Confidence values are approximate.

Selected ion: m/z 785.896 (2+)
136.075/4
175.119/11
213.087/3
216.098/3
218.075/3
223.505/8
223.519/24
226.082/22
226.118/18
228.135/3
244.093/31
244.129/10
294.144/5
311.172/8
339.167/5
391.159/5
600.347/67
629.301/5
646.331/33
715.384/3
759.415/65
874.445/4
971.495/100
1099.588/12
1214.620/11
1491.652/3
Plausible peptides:
  ENLDKPDIPSTWR, probability 99%
PTMs: none | Elemental formula: C69H107N19O23 | Theoretical neutral mass: 1569.7787 Da | Explained intensity: 68% | Protein: Aldose reductase (KK1_034986, A0A151RLX3) | Position in protein: 11-23 | Observed mass: 1569.777 Da | Order taken from the database: E1-N2, P9-W12
Peak annotations: 971.495 [y8], 759.415 [y6], 646.331 [y5], 244.093 [b2], 226.082 [b2-H2O], 1099.588 [y9], 1214.620 [y10], 175.119 [y1], 244.129 [int. DK], 339.167 [b3-H2O], 629.301 [y5-NH3], 874.445 [y7], 228.135 [int. NL], 216.098 [a2], 213.087 [int. PD]

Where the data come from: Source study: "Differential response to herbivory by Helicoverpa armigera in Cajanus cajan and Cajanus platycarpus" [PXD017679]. Species sampled: Cajanus cajan. Experimental condition: material: leaf. The protease here was trypsin. Data acquired on Q Exactive HF.